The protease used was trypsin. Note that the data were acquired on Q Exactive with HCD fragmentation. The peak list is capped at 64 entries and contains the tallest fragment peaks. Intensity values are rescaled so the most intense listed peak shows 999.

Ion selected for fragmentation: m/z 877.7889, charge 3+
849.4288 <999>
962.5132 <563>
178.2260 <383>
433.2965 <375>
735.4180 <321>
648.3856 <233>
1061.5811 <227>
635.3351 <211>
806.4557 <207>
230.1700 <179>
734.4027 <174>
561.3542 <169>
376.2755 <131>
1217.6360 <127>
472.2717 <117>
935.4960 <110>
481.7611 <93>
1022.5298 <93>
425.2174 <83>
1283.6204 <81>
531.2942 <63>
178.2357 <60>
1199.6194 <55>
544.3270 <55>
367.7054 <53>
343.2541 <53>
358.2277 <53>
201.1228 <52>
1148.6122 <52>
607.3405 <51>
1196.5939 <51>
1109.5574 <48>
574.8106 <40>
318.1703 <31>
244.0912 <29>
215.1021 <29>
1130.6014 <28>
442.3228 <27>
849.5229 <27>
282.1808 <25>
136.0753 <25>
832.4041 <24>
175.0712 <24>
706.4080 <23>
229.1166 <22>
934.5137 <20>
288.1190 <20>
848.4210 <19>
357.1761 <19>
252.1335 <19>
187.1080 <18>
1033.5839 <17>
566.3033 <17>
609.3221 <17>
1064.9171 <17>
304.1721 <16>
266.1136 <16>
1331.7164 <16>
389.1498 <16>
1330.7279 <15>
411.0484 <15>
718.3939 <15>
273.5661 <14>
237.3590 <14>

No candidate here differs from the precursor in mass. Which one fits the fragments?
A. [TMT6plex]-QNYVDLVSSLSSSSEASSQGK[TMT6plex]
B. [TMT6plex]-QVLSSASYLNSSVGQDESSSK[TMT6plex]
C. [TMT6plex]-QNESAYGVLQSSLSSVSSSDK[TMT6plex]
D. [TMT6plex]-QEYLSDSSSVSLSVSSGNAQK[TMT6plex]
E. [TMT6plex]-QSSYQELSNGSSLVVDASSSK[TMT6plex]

Pick A, [TMT6plex]-QNYVDLVSSLSSSSEASSQGK[TMT6plex]. Matched b and y ions stand at 19 for A, 2 for B, 3 for C, 2 for D and 2 for E.

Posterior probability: 99%
Fragment matches:
849.4288 b5+
962.5132 b6+
433.2965 y2+
735.4180 y5+
648.3856 y4+
1061.5811 b7+
635.3351 b3+
806.4557 y6+
230.1700 cleaved tag
734.4027 b4+
561.3542 y3+
376.2755 y1+
1217.6360 b9-H2O+
472.2717 b2+
935.4960 y7+
1022.5298 y8+
1283.6204 y11+
544.3270 y3-NH3+
358.2277 b1+
201.1228 int(SL)
1148.6122 b8+
607.3405 a3+
1196.5939 y10+
1109.5574 y9+
215.1021 int(VD)
1130.6014 b8-H2O+
136.0753 imm. Y
832.4041 b5-NH3+
175.0712 int(SS)
706.4080 a4+
229.1166 int(DL)
934.5137 a6+
288.1190 int(SEA)
187.1080 int(VS)
1033.5839 a7+
1330.7279 b10-H2O+
718.3939 y5-NH3+